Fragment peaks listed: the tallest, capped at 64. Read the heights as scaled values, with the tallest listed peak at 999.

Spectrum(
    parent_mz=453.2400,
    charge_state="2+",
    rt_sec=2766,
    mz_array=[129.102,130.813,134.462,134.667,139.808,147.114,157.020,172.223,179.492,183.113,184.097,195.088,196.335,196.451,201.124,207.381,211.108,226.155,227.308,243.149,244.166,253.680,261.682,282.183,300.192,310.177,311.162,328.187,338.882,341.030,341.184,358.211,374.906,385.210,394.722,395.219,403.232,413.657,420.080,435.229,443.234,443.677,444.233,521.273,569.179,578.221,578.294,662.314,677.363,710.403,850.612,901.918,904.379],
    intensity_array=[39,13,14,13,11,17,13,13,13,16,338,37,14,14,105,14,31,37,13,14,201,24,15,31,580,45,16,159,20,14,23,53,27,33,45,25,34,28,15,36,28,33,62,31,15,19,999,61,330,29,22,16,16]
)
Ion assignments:
147.11,y1
244.17,y2
358.21,y3
521.27,y4
578.29,y5
677.36,y6
328.19,b2
385.21,b3
662.31,b5
129.10,y1-18
226.16,y2-18
341.18,y3-17
310.18,b2-18
311.16,b2-17
201.12,a1
300.19,a2
444.23,prec-18^2
Candidates:
1. K[+100.0160]VGYNPK (high, 99%)
PTMs: succinylation on K1
Chemical formula: C41H64N10O13
Monoisotopic mass: 904.4654 Da
Mass error: +0.0 ppm
Cleavages seen: 6 of 6
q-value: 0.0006
Taxon: Saccharomyces cerevisiae
Precursor neutral mass: 904.465 Da

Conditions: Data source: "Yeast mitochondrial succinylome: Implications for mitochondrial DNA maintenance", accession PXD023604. Species of origin: Saccharomyces cerevisiae. Experimental condition: material: mitochondria (mitoplasts); genotype: wild type; extract: anti-succinyllysine enrichment. Protein digestion was performed with trypsin. Tandem mass spectra were obtained on LTQ Orbitrap Elite by means of HCD fragmentation.